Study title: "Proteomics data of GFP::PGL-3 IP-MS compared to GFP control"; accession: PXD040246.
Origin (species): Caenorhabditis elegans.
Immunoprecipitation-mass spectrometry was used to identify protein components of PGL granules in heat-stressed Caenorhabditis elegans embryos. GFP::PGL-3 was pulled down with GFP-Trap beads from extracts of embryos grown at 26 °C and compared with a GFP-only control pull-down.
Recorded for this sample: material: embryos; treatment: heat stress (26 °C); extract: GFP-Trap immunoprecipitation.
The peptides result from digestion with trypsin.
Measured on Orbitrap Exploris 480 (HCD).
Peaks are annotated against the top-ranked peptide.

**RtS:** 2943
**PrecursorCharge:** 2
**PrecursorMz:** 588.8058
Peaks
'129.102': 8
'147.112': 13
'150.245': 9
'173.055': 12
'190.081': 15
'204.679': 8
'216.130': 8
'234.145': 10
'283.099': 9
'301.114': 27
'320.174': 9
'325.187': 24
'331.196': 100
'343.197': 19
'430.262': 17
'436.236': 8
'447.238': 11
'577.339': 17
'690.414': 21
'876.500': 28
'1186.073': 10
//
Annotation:
m/z 147.112: y1
m/z 234.145: y2
m/z 331.196: y3
m/z 430.262: y4
m/z 577.339: y5
m/z 690.414: y6
m/z 876.500: y7
m/z 173.055: b2
m/z 301.114: b3
m/z 129.102: y1-H2O
m/z 216.130: y2-H2O
m/z 283.099: b3-H2O
m/z 447.238: internal-WLF
Peptide call: DGQWLFVPSK (99%)
Modifications: none | Chemical formula: C56H81N13O15 | Precursor mass error: -0.4 ppm | Explained intensity: 74% | Backbone bonds with an ion: 8 of 9 | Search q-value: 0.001 | From protein: WDHD1/CFT4 second beta-propeller domain-containing protein (ctf-4, Q19520) | Location: 212-221 | Taxon: Caenorhabditis elegans | Residues whose order the peaks leave open: D1-G2